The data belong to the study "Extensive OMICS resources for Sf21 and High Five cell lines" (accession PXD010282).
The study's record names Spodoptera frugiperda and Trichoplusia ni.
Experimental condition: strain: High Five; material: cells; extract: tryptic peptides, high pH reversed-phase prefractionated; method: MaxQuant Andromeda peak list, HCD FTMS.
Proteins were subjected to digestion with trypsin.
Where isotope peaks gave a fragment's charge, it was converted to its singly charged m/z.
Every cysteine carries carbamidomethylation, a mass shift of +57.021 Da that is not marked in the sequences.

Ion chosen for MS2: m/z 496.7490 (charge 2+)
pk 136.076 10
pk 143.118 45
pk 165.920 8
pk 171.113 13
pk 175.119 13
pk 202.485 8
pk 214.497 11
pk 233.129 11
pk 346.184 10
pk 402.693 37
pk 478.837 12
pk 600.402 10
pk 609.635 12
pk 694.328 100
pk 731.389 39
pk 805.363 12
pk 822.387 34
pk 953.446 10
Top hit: GLQGYQGNR
Assignment confidence: 98%
Mods: none
Theoretical neutral mass: 991.4835 Da
Explained intensity: 60%
Bond coverage: 4 of 8
Source protein: Collagen alpha-1(IV) chain (LOC113501211, A0A7E5WD26)
Residues the ladder does not order: G1-L2, G4-Q6, G7-N8
Fragment matches: 694.328 is y6, 143.118 is a2, 822.387 is y7, 171.113 is b2, 175.119 is y1, 805.363 is y7-NH3, 346.184 is y3, 136.076 is Y immonium